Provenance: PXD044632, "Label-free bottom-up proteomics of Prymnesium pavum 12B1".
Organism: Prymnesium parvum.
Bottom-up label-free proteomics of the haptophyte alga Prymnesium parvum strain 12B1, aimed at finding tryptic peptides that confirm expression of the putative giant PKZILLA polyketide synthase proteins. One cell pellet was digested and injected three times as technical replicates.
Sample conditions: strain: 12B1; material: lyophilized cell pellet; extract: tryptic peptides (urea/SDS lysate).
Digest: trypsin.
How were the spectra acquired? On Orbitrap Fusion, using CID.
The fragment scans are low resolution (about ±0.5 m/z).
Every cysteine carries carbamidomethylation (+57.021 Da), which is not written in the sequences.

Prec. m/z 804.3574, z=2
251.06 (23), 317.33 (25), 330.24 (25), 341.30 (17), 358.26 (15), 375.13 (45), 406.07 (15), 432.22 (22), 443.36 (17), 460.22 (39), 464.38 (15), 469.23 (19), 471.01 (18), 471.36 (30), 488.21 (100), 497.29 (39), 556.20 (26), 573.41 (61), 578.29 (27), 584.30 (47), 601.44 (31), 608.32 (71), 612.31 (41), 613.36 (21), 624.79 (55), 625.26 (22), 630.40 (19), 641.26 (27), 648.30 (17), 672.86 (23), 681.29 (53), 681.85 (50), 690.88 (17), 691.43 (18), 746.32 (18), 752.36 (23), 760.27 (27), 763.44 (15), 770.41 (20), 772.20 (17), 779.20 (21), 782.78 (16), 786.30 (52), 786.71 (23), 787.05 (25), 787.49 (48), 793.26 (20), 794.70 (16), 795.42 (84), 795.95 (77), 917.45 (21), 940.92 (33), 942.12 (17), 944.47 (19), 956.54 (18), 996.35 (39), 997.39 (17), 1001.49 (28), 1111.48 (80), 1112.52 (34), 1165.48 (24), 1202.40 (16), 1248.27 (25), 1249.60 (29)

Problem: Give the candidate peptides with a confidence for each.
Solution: FVLHDWSDSDCVK (high)

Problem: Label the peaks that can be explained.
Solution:
406.07 y(3) or y(7)^2
443.36 b(7)^2
469.23 a(4)
497.29 b(4)
556.20 y(9)^2
584.30 a(5)
608.32 y(5)
612.31 b(5)
613.36 b(5) M+1
624.79 y(10)^2
681.29 y(11)^2
770.41 a(6)
793.26 y(7)-NH3
795.42 precursor-H2O^2
996.35 y(8)
997.39 y(8) M+1
1111.48 y(9)
1112.52 y(9) M+1
1202.40 b(10)

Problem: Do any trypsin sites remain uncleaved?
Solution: No missed sites.